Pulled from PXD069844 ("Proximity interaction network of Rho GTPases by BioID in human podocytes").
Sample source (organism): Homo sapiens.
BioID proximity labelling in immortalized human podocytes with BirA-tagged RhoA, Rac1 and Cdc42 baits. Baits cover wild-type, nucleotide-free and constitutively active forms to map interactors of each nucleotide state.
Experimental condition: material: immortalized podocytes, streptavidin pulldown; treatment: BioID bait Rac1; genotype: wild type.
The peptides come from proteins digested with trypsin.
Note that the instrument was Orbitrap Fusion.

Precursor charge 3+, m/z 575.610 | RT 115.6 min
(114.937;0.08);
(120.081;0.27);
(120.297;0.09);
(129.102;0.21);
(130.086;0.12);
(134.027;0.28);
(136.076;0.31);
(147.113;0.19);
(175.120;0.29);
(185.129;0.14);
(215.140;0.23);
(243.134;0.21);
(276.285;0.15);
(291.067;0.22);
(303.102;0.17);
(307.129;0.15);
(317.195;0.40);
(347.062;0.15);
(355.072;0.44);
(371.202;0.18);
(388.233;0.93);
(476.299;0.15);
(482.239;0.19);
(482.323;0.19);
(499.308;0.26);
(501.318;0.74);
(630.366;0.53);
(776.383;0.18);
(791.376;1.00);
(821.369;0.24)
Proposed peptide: LEQSYEALC[Carboxymethyl]ELAAAR
Confidence: 99%
Mods: carboxymethylation on C9; Intensity explained: 62%; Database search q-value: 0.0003; Source protein: Spectrin beta chain, non-erythrocytic 2 (SPTBN2, O15020); Organism: Homo sapiens; Residues whose order the peaks leave open: L1-E2, Q3-A7
What each peak is: Y immonium (136.076); y1+ (175.120); int(AL) (185.129); a2+ (215.140); b2+ (243.134); int(C[Carboxymethyl]E) (291.067); y3+ (317.195); y4-NH3+ (371.202); y4+ (388.233); y5+ (501.318); y6+ (630.366); y7+ (791.376); b7+ (821.369)